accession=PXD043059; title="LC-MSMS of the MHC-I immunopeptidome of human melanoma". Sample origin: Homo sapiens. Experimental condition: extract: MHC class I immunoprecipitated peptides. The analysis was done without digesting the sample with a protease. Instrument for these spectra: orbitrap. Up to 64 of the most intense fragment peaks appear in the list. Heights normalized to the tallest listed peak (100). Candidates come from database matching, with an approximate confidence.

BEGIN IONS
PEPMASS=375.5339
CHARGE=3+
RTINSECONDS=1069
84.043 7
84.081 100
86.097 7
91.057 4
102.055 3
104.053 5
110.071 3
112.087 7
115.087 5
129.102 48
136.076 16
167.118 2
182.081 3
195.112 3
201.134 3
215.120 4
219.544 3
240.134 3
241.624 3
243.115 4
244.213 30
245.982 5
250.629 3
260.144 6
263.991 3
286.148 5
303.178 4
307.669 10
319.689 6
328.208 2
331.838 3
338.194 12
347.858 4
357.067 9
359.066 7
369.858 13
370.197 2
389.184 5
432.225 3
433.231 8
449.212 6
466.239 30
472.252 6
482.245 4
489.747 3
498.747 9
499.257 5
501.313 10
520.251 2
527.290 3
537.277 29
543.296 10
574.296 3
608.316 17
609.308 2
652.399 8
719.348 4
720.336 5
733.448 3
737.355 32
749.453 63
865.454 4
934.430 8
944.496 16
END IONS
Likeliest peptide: KMKEAAQRY
Conf.: 99%
Mods: none
Error: -0.8 ppm
Matched intensity: 51%
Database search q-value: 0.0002
From protein: Protein TANC1 (TANC1, Q9C0D5)
Position in protein: 1304-1312
Taxon: Homo sapiens
Matched peaks:
ion	m/z
imm(K-NH3)	84.081
y6	737.355
y3	466.239
y4	537.277
y5	608.316
imm(Y)	136.076
parent-NH3+++	369.858
y8++	498.747
y7++	433.231
imm(E-H2O)	84.043
imm(R-NH3)	112.087
y3-NH3	449.212
b2	260.144
b8++	472.252
imm(M)	104.053
int MKE	389.184
b5-NH3++	286.148
y6-NH3	720.336
y7	865.454
y6-H2O	719.348
b2-NH3	243.115
y1	182.081
imm(E)	102.055
y8-H2O++	489.747
b4-NH3++	250.629
y4-NH3	520.251